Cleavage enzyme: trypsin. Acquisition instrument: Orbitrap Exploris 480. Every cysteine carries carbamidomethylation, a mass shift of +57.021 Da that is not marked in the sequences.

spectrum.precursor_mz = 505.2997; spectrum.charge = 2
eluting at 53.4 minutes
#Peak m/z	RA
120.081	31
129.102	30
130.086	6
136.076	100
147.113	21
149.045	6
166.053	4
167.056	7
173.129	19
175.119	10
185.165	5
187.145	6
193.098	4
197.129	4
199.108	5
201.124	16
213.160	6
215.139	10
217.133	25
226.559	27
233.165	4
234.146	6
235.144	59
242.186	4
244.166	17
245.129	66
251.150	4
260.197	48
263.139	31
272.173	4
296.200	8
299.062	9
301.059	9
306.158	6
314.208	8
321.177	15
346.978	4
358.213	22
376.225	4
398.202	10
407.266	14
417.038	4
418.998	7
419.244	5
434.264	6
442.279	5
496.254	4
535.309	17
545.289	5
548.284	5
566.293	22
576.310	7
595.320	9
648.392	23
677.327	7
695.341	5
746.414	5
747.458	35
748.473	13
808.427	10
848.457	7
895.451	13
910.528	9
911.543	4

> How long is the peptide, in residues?
The peptide is 9 residues long.

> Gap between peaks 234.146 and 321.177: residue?
The difference is 87.031, which corresponds to serine (S), residue mass 87.032.

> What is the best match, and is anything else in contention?
1. VYVITISSK 99%

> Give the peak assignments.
{"y1-18": 129.102, "y1-17": 130.086, "imm. Y": 136.076, "y1": 147.113, "int(IS-28)": 173.129, "int(VI-28)": 185.165, "int(IT-28)": 187.145, "int(IT-18)": 197.129, "int(IS)": 201.124, "int(VI)": 213.160, "int(IT)": 215.139, "y2": 234.146, "a2": 235.144, "b2-18": 245.129, "b2": 263.139, "int(VIT-18)": 296.200, "int(VIT)": 314.208, "y3": 321.177, "int(YVI)": 376.225, "y4": 434.264, "y5": 535.309, "y6": 648.392, "y7": 747.458, "y8": 910.528}

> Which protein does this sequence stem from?
DegV family protein (CBS1_01565, A0ABX5QQB1), residues 81 to 89.

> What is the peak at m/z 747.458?
That's y7 at m/z 747.458, in other words the last 7 residues (VITISSK), charge 1+.

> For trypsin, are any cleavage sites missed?
Zero.

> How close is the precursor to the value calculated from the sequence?
The deviation from the calculated m/z of 505.3001 is -0.7 ppm.